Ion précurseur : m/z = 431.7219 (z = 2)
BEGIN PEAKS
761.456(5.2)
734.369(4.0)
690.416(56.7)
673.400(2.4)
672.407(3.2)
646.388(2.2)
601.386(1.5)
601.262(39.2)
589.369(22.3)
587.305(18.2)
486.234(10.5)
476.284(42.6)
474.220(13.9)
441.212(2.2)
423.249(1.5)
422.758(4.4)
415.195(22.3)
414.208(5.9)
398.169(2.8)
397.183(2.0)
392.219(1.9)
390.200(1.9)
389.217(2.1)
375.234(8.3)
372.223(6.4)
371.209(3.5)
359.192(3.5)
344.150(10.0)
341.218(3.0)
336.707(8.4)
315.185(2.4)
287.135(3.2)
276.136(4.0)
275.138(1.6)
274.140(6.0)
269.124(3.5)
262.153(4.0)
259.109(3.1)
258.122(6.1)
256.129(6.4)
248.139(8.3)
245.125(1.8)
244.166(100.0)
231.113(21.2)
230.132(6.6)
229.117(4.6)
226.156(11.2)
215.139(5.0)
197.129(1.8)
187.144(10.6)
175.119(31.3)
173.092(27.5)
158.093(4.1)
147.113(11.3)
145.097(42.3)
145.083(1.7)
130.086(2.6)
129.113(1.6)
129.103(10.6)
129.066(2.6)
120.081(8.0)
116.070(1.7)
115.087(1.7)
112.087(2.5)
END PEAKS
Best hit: QFLDDPK (99%)
Chemical formula: C39H59N9O13; Precursor mass error: +7.0 ppm; Cleavages seen: 6 of 6; Protein: Allograft inflammatory factor 1 (AIF1, P55008); Protein positions: 30-36; Residues whose order the peaks leave open: none
Annotation:
120.081,Imm-F
129.103,y1-18
130.086,y1-17
147.113,y1
226.156,y2-18
244.166,y2
248.139,a2
258.122,b2-18
259.109,b2-17
276.136,b2
359.192,y3
371.209,b3-18
389.217,b3
474.220,y4
486.234,b4-18
587.305,y5
601.262,b5-18
734.369,y6

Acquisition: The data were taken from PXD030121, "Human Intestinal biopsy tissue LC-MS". Sample from Homo sapiens. Sample details: material: colon biopsy tissue; clinical group: severe ulcerative colitis; treatment: none (no infliximab history). Peptides were produced with trypsin as the protease. Fragmentation was carried out by HCD, with Orbitrap Exploris 480 as the instrument.